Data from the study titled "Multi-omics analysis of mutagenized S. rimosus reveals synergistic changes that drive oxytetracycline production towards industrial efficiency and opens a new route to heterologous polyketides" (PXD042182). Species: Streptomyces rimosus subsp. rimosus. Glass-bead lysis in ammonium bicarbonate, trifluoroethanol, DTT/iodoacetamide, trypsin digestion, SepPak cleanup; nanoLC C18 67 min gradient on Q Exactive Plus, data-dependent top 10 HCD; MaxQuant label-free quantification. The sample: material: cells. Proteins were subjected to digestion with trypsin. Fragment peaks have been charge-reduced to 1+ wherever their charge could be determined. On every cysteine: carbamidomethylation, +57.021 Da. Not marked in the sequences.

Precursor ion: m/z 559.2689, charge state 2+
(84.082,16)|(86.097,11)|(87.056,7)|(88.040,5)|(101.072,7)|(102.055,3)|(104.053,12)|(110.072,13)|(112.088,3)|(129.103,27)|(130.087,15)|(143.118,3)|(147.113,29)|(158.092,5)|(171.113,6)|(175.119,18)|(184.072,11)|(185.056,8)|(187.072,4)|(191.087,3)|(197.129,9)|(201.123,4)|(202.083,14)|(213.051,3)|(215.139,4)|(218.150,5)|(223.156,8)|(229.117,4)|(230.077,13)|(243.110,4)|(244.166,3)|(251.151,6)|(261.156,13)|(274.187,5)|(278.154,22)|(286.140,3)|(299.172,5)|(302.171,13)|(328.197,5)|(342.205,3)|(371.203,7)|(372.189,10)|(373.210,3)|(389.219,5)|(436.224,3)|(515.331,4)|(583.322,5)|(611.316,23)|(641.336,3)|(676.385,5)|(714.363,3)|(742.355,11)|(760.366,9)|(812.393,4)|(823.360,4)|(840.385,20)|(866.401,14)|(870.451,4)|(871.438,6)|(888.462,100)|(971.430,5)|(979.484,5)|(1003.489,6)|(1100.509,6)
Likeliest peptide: NDPDRLEMK (confidence 99%)
PTMs: none
Elemental formula: C45H76N14O17S
Theoretical neutral mass: 1116.5234 Da
Share of listed intensity explained: 60%
Bond coverage: 5 of 8
Source protein: Large ribosomal subunit protein bL33 (rpmG2, A0ABY3Z4G1)
Taxon: Streptomyces rimosus
Labelled peaks: immonium K-NH3 (84.082) | immonium L/I (86.097) | a1 (87.056) | immonium D (88.040) | immonium E (102.055) | immonium M (104.053) | immonium R-NH3 (112.088) | y1-H2O (129.103) | y1-NH3 (130.087) | y1 (147.113) | a2 (202.083) | b2-NH3 (213.051) | b2 (230.077) | y2 (278.154) | y7-NH3^2+ (436.224) | int PDRLE (611.316) | y5 (676.385) | int PDRLEM (742.355) | a7 (812.393) | b7-NH3 (823.360) | b7 (840.385) | y7-H2O (870.451) | y7-NH3 (871.438) | y7 (888.462) | b8 (971.430) | y8 (1003.489)